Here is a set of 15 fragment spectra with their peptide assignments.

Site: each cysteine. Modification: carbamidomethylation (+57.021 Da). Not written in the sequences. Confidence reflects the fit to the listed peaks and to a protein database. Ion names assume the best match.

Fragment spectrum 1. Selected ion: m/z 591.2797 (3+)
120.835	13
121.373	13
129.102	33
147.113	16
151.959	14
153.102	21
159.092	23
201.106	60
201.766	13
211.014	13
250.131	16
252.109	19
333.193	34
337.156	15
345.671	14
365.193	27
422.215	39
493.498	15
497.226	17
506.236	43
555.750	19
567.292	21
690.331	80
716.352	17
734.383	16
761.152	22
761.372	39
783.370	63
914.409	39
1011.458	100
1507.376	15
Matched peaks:
- 1011.458: y8
- 690.331: b7
- 783.370: y6
- 506.236: y8^2
- 761.372: b8
- 422.215: b4
- 914.409: y7
- 333.193: y2
- 129.102: y1-18
- 365.193: b3
- 159.092: immonium W
- 567.292: y4
- 252.109: b2
- 497.226: y8-18^2
- 147.113: y1
- 337.156: b7-17^2
- 345.671: b7^2
Possible identities:
  NHLGPNGAPMSESFWK - 0.99
Mass error: +1.4 ppm

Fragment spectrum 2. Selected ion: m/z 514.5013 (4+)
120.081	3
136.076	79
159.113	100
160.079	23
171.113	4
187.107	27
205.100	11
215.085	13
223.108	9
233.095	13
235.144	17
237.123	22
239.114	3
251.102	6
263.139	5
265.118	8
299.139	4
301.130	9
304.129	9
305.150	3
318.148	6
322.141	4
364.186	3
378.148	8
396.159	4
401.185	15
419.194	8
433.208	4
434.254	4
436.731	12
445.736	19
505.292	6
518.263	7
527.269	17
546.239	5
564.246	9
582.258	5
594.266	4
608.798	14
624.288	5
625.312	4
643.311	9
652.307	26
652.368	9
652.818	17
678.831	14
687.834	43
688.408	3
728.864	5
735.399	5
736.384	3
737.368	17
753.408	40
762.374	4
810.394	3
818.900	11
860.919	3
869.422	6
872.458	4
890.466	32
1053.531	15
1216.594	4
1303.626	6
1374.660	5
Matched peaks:
- 159.113: a2
- 136.076: immonium Y
- 687.834: y11^2
- 753.408: y6
- 890.466: y7
- 187.107: b2
- 237.123: internal TY-28
- 445.736: y7^2
- 737.368: y12^2
- 527.269: y8^2
- 235.144: internal YV-28
- 401.185: b4-18
- 1053.531: y8
- 608.798: y9^2
- 678.831: y11-18^2
- 215.085: internal MT-18
- 233.095: internal MT
- 436.731: y7-18^2
- 818.900: y13^2
- 205.100: internal MT-28
- 223.108: internal SY-28
- 643.311: y10-18^2
- 304.129: internal ASY-18
- 301.130: internal YH
- 564.246: b5-18
- 419.194: b4
- 265.118: internal TY
- 378.148: internal MTY-18
- 518.263: y8-18^2
- 251.102: internal SY
- 318.148: b3
- 869.422: y14^2
- 1303.626: y10
- 505.292: y4
- 1374.660: y11
- 582.258: b5
- 263.139: internal YV
- 735.399: y6-18
- 1216.594: y9
- 396.159: internal MTY
- 322.141: internal ASY
- 171.113: internal VA
- 434.254: y3
- 872.458: y7-18
- 120.081: immonium F
- 810.394: y13-17^2
- 736.384: y6-17
- 364.186: internal TYV
- 239.114: internal HT
Possible identities:
  SVMTYVASYYHTFARMK - 0.99
Mass error: +0.3 ppm

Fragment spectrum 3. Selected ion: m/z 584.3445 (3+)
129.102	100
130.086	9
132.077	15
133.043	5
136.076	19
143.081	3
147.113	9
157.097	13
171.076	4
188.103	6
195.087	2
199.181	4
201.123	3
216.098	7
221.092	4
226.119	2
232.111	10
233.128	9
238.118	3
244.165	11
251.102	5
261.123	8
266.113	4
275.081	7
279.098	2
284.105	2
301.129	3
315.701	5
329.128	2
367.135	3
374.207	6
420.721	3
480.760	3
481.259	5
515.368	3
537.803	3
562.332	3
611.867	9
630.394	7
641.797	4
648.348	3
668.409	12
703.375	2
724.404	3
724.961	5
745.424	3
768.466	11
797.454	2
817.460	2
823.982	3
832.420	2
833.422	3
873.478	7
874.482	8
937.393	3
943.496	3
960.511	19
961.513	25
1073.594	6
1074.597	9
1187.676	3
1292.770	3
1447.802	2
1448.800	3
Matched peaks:
- 129.102: y1-18
- 668.409: y12^2
- 768.466: y14^2
- 244.165: y2
- 147.113: y1
- 611.867: y11^2
- 130.086: y1-17
- 216.098: b2
- 188.103: a2
- 562.332: y10^2
- 745.424: b14-18^2
- 797.454: y7
Possible identities:
  NTSLLVARVPLSQQPK - 0.99
Mass error: +0.9 ppm

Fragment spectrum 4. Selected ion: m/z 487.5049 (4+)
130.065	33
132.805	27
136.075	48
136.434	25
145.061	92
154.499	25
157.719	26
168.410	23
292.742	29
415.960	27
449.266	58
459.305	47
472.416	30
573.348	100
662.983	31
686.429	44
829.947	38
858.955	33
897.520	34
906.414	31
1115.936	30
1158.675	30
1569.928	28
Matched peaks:
- 573.348: y5
- 145.061: b2
- 449.266: y8^2
- 136.075: immonium Y
- 459.305: y4
- 686.429: y6
- 829.947: y14^2
- 897.520: y8
Possible identities:
  SGSGGYQRWAPNLNGVRK - 0.90
Mass error: +1.7 ppm

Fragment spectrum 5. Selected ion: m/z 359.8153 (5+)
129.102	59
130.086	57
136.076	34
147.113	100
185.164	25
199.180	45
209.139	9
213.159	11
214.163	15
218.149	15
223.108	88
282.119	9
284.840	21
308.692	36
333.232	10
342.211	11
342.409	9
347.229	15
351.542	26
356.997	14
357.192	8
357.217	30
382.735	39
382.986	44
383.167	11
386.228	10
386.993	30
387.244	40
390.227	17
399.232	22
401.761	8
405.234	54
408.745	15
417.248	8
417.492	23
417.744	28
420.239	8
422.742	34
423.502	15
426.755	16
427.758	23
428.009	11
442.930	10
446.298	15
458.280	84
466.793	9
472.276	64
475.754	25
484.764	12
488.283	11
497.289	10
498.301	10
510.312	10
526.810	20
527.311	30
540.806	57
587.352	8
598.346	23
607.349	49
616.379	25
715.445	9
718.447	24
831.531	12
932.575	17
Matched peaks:
- 147.113: y1
- 223.108: a2
- 472.276: b8^2
- 129.102: y1-18
- 540.806: b9^2
- 130.086: y1-17
- 308.692: y5^2
- 422.742: b7^2
- 136.076: immonium Y
- 616.379: y5
- 399.232: internal LRE
- 284.840: y7^3
- 426.755: y7^2
- 218.149: y2
- 498.301: internal VLRE
- 342.409: y14^5
- 715.445: y6
Possible identities:
  SYPRRLAVHVLREAK - 0.90
Mass error: +1.4 ppm

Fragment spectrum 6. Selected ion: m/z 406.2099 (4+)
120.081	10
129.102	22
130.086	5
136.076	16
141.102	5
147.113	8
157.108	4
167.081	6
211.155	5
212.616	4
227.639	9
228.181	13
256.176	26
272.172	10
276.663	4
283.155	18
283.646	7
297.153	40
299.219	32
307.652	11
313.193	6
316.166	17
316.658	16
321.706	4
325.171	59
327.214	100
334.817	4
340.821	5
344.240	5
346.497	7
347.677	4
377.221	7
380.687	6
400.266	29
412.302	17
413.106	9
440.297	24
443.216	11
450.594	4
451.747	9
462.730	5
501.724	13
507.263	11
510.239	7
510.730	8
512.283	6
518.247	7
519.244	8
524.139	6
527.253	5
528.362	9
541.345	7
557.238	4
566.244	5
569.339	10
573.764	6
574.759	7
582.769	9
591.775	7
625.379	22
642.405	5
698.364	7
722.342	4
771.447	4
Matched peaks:
- 325.171: y5-17^2
- 440.297: b4
- 129.102: y1-18
- 412.302: a4
- 120.081: immonium F
- 569.339: b5
- 582.769: y9-18^2
- 147.113: y1
- 541.345: a5
- 591.775: y9^2
- 518.247: y8-18^2
- 462.730: y7^2
- 527.253: y8^2
- 130.086: y1-17
- 276.663: b5-17^2
Possible identities:
  ILGREEEEREFSK - 0.90
Mass error: -0.2 ppm

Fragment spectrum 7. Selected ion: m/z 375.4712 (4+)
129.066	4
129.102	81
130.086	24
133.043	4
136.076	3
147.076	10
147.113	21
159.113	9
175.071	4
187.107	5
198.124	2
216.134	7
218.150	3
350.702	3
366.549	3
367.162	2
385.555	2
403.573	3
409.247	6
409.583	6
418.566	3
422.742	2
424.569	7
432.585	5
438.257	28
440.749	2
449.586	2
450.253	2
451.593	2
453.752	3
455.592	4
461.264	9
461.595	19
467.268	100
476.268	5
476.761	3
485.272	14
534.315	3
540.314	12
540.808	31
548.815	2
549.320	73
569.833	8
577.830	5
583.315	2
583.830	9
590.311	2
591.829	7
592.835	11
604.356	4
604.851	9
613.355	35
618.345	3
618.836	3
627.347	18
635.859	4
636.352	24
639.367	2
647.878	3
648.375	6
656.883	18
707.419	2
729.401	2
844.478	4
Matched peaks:
- 467.268: y12^3
- 129.102: y1-18
- 549.320: y9^2
- 540.808: y9-17^2
- 438.257: y11^3
- 130.086: y1-17
- 147.113: y1
- 656.883: y11^2
- 147.076: internal SS-28
- 604.851: y10-17^2
- 159.113: a2
- 216.134: internal SK
- 409.583: y10^3 isotope
- 409.247: y10^3
- 648.375: y11-17^2
- 187.107: b2
- 175.071: internal SS
- 844.478: y7
- 366.549: y9^3
- 218.150: y2
- 350.702: y12^4
- 136.076: immonium Y
- 647.878: y11-18^2
- 422.742: y7^2
- 198.124: internal SK-18
- 451.593: b12^3
- 707.419: y6
Possible identities:
  VSSKPRHGRLYAK - 0.99
Mass error: +1.9 ppm

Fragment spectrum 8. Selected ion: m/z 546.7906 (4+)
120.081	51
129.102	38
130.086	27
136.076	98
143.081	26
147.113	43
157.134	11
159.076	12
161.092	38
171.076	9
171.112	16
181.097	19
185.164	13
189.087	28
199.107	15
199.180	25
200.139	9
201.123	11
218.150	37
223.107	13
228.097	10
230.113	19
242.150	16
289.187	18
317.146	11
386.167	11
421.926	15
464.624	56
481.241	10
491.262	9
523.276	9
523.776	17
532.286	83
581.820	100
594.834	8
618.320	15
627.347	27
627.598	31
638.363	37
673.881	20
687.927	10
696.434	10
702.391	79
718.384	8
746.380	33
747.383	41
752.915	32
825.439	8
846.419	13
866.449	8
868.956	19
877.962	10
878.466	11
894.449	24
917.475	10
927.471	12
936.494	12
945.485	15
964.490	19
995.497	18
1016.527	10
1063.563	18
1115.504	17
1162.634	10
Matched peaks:
- 581.820: y11^2
- 136.076: immonium Y
- 532.286: y10^2
- 702.391: y14^2
- 120.081: immonium F
- 147.113: y1
- 161.092: a2
- 129.102: y1-18
- 218.150: y2
- 638.363: y12^2
- 752.915: y15^2
- 189.087: b2
- 130.086: y1-17
- 143.081: internal AA
- 673.881: y13^2
- 230.113: internal TGA
- 868.956: y17-18^2
- 289.187: y3
- 1063.563: y10
- 523.776: y10-17^2
- 242.150: internal GAL
- 159.076: internal TG
- 317.146: b4
- 878.466: y17^2 isotope
- 201.123: y2-17
- 1162.634: y11
- 228.097: b3-18
- 877.962: y17^2
- 523.276: y10-18^2
- 200.139: y2-18
- 171.076: b2-18
- 825.439: y16-18^2
Possible identities:
  STGALSYTGAIVGARQNTFAAK - 0.99
Mass error: -0.1 ppm

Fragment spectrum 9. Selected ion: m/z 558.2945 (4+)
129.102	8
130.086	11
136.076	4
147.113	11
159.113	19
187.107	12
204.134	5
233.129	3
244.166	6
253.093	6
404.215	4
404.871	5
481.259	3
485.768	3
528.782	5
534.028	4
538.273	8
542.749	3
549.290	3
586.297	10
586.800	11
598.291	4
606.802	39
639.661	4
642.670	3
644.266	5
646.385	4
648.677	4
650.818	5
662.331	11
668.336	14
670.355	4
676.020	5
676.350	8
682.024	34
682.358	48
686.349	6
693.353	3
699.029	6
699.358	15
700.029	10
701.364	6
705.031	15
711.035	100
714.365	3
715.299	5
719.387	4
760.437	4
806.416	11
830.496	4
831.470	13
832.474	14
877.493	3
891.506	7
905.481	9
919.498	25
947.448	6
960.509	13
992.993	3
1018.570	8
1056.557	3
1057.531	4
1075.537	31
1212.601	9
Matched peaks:
- 711.035: y18^3
- 682.358: y17^3 isotope
- 606.802: y10^2
- 682.024: y17^3
- 1075.537: y9
- 159.113: a2
- 831.470: y7
- 960.509: y8
- 187.107: b2
- 130.086: y1-17
- 147.113: y1
- 1212.601: y10
- 905.481: b8
- 129.102: y1-18
- 1018.570: b9
- 538.273: y9^2
- 253.093: internal HD
- 404.871: y10^3
- 760.437: y6
- 598.291: y10-17^2
- 646.385: y5
- 136.076: immonium Y
- 1057.531: y9-18
- 877.493: a8
Possible identities:
  VSTYRLNALHDEANTRIEK - 0.99
Mass error: -0.6 ppm

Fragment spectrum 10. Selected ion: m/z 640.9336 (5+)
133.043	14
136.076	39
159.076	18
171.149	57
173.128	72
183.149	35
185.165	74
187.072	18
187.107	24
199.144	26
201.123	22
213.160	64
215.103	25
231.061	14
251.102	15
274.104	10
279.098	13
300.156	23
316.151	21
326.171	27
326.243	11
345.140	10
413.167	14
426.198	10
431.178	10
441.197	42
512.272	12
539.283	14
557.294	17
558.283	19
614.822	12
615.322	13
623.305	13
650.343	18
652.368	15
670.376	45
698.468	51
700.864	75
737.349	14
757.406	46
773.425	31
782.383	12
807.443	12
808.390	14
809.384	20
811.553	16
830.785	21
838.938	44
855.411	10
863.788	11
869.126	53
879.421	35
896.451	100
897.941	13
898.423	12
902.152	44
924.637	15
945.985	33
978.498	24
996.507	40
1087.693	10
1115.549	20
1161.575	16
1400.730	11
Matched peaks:
- 896.451: y16^2
- 700.864: y13^2
- 185.165: a2
- 173.128: internal LS-28
- 213.160: b2
- 757.406: y14^2
- 670.376: b7
- 838.938: y15^2
- 441.197: internal PIDD
- 996.507: y18^2
- 136.076: immonium Y
- 879.421: y8
- 945.985: y17^2
- 326.171: internal PID
- 215.103: internal DV
- 978.498: y9
- 187.107: internal DV-28
- 201.123: internal LS
- 316.151: internal DVT
- 1115.549: y10
- 558.283: y10^2
- 159.076: internal EG-28
- 187.072: internal EG
- 650.343: y12^2
- 251.102: internal DY-28
- 652.368: b7-18
- 231.061: internal DD
- 133.043: immonium C(cam)
- 737.349: y6
- 808.390: y7
- 615.322: y11^2 isotope
- 279.098: internal DY
- 614.822: y11^2
- 1400.730: y13
- 326.243: b3
- 274.104: internal SEG
- 345.140: internal SEGA
- 431.178: internal DDVT
Possible identities:
  VLLSEGAPIDDVTVDYLTALHVAAHCGHVK - 0.99
Mass error: -0.6 ppm

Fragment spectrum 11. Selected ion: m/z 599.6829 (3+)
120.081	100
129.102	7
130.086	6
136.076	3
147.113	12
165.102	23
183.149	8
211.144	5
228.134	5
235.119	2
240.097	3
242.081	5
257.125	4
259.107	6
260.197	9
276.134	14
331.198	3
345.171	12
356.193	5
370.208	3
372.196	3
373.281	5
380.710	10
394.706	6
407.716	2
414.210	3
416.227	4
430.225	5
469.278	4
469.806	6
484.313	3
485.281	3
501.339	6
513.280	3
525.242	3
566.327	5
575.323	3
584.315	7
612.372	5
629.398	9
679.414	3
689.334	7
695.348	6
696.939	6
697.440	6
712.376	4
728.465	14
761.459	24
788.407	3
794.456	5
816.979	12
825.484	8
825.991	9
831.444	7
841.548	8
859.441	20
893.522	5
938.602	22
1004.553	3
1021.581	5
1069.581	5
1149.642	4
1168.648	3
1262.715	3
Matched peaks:
- 120.081: immonium F
- 761.459: y13^2
- 938.602: y8
- 859.441: b7
- 276.134: b2
- 728.465: y6
- 345.171: b5^2
- 147.113: y1
- 825.991: y14^2 isotope
- 260.197: y2
- 629.398: y5
- 841.548: y7
- 183.149: internal PL-28
- 825.484: y14^2
- 129.102: y1-18
- 831.444: a7
- 689.334: b5
- 501.339: y4
- 259.107: b2-17
- 394.706: b6^2
- 697.440: y12^2 isotope
- 469.806: y8^2
- 696.939: y12^2
- 130.086: y1-17
- 356.193: internal VQQ
- 612.372: y5-17
- 566.327: internal PLVQQ
- 373.281: y3
- 228.134: internal VQ
- 211.144: internal PL
- 1069.581: b9
- 430.225: b7^2
- 257.125: internal QQ
- 469.278: internal LVQQ
- 788.407: b6
- 679.414: internal PLVQQI
- 370.208: internal QQI
- 1168.648: b10
- 513.280: internal EQRV
- 484.313: y4-17
- 414.210: internal EQR
Possible identities:
  FQEQRVAPLVQQILK - 0.99
Mass error: -2.2 ppm

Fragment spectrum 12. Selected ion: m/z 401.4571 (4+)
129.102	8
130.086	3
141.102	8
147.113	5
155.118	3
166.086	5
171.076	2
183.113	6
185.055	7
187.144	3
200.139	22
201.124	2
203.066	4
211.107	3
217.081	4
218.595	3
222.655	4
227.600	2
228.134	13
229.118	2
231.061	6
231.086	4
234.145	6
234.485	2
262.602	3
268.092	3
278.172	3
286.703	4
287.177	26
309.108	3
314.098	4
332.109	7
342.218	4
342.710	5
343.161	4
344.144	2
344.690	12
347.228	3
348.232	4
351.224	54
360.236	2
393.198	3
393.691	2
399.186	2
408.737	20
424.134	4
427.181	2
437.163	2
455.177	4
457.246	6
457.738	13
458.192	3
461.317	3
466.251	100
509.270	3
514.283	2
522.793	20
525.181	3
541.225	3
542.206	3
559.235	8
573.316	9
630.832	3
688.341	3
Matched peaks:
- 466.251: y7^2
- 351.224: y5^2
- 200.139: a2
- 408.737: y6^2
- 522.793: y8^2
- 457.738: y7-17^2
- 228.134: b2
- 573.316: y9^2
- 129.102: y1-18
- 559.235: b5
- 332.109: internal DDT
- 231.061: internal DD
- 457.246: y7-18^2
- 147.113: y1
- 342.710: y5-17^2
- 203.066: internal DD-28
- 286.703: y4^2
- 314.098: internal DDT-18
- 342.218: y5-18^2
- 343.161: b3
- 217.081: internal DT
- 130.086: y1-17
- 458.192: b4
- 541.225: b5-18
- 211.107: b2-17
- 688.341: y11^2
- 542.206: b5-17
- 630.832: y10^2
- 514.283: y8-17^2
- 234.485: y5^3
- 229.118: internal LD
- 201.124: internal LD-28
- 344.144: internal LDD
Possible identities:
  NLDDTIDDERLRK - 0.99
Mass error: -1.0 ppm

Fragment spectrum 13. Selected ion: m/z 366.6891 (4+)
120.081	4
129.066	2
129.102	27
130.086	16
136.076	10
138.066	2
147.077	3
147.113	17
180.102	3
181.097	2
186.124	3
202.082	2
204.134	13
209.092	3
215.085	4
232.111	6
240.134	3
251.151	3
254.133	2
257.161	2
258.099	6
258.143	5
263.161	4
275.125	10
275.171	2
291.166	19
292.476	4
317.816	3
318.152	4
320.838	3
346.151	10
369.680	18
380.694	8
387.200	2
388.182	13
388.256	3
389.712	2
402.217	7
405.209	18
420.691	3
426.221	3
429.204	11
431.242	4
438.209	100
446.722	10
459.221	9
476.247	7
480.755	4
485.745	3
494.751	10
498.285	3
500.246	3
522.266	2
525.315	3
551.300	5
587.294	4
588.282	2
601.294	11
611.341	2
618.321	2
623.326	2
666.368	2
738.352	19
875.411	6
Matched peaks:
- 438.209: b7^2
- 129.102: y1-18
- 291.166: y3
- 405.209: y4
- 147.113: y1
- 130.086: y1-17
- 204.134: y2
- 388.182: y4-17
- 429.204: b7-18^2
- 275.125: b2
- 494.751: b8^2
- 459.221: y5-17
- 380.694: b6^2
- 476.247: y5
- 875.411: b7
- 292.476: b7^3
- 587.294: b10^2
- 500.246: internal RIDD
- 186.124: y2-18
- 485.745: b8-18^2
- 202.082: internal NS
- 254.133: b6^3
- 138.066: b2^2
- 387.200: y4-18
Possible identities:
  HHTRIDDIANSGK - 0.99
Mass error: -0.3 ppm

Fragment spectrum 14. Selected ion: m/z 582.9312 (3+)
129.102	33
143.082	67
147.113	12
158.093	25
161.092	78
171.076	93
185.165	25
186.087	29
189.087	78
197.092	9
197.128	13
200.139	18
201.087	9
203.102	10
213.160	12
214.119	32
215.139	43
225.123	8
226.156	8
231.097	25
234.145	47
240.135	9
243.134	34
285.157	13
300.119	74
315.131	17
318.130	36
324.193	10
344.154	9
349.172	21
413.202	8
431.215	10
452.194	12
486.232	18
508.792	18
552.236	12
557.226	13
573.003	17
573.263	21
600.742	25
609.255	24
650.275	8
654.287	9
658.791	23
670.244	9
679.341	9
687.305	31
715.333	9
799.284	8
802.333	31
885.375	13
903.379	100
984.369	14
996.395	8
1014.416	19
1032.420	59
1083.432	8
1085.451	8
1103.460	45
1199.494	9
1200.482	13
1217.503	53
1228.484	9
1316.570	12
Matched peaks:
- 903.379: y8
- 171.076: b2-18
- 161.092: a2
- 189.087: b2
- 300.119: b3-18
- 1032.420: y9
- 1217.503: y11
- 234.145: y2
- 1103.460: y10
- 215.139: internal EL-28
- 318.130: b3
- 243.134: internal EL
- 129.102: y1-18
- 214.119: internal VN
- 802.333: y7
- 687.305: y6
- 186.087: internal NA
- 231.097: internal TE
- 158.093: internal NA-28
- 600.742: y11-17^2
- 185.165: internal LV-28
- 609.255: y11^2
- 658.791: y12^2
- 349.172: y3
- 573.263: y5
- 1014.416: y9-18
- 486.232: y4
- 315.131: internal NAE
- 1200.482: y11-17
- 285.157: internal VNA
- 885.375: y8-18
- 213.160: internal LV
- 147.113: y1
- 552.236: y10^2
- 1316.570: y12
- 452.194: y8^2
- 431.215: b4
- 203.102: internal TE-28
- 201.087: internal AE
- 715.333: y13^2
- 1199.494: y11-18
- 344.154: y6^2
- 650.275: y12-17^2
- 1085.451: y10-18
- 413.202: b4-18
- 225.123: internal EL-18
Possible identities:
  STELVNAETDNSHDSK - 0.99
Mass error: +0.8 ppm

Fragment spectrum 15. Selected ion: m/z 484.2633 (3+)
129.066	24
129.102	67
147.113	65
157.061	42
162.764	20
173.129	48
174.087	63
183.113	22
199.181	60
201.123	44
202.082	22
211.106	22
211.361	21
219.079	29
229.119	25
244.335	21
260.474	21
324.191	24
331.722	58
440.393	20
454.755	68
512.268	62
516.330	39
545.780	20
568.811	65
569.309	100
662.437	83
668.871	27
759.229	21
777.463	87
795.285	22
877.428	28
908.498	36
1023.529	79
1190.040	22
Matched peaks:
- 777.463: y6
- 662.437: y5
- 1023.529: y8
- 454.755: y7^2
- 129.102: y1-18
- 147.113: y1
- 568.811: y9^2
- 174.087: a2
- 512.268: y8^2
- 331.722: y5^2
- 173.129: internal SL-28
- 201.123: internal SL
- 516.330: internal FRVL
- 908.498: y7
- 668.871: y11^2
- 229.119: internal LD
- 183.113: internal SL-18
- 202.082: b2
Possible identities:
  NSLLDMDFRVLK - 0.99
Mass error: +2.1 ppm

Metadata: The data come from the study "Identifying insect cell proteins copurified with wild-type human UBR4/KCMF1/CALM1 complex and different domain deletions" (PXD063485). The material is from Trichoplusia ni. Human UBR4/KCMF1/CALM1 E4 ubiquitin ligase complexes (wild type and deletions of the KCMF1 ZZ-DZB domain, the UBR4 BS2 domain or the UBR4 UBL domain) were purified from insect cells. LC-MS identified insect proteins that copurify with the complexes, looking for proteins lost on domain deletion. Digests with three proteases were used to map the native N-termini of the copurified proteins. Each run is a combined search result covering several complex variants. Recorded for this sample: strain: High Five cells; material: purified recombinant human UBR4/KCMF1/CALM1 complex with copurified insect proteins; extract: HisTrap affinity and size-exclusion purification. enzyme=trypsin. Fragment spectra were generated by HCD and measured on Orbitrap Exploris 480.